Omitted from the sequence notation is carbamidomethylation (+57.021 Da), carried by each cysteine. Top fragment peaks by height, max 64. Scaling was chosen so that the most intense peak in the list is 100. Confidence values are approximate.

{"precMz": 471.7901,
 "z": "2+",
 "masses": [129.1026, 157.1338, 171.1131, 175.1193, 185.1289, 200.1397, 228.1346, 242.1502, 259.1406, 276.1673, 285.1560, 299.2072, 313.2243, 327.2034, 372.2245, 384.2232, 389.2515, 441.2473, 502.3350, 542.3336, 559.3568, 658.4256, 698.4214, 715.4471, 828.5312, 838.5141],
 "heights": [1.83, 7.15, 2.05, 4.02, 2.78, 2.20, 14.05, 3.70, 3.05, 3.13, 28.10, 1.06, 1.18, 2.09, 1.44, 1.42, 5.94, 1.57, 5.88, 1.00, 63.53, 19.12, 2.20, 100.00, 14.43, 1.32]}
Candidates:
* [+43.0058]-AIGVGLITR	75%
* [+43.0058]-ALGVGLITR	15%
What each peak is under the best match: 171.1131 -> internal IG; 175.1193 -> y1; 200.1397 -> a2; 228.1346 -> b2; 259.1406 -> y2-NH3; 276.1673 -> y2; 285.1560 -> b3; 327.2034 -> internal IGVG; 372.2245 -> y3-NH3; 384.2232 -> b4; 389.2515 -> y3; 441.2473 -> b5; 502.3350 -> y4; 542.3336 -> y5-NH3; 559.3568 -> y5; 658.4256 -> y6; 698.4214 -> y7-NH3; 715.4471 -> y7; 828.5312 -> y8

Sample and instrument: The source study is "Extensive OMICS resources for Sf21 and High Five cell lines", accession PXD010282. Species listed for the study: Spodoptera frugiperda and Trichoplusia ni. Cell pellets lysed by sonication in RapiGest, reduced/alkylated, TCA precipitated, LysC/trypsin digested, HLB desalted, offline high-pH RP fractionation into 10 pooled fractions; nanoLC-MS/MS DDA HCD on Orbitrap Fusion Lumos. Conditions of this sample: strain: High Five; material: cells; extract: tryptic peptides, high pH reversed-phase prefractionated; method: MaxQuant Andromeda peak list, HCD FTMS. The digesting enzyme was trypsin. Processing: isotope clusters collapsed and converted to charge 1; other peaks left as measured.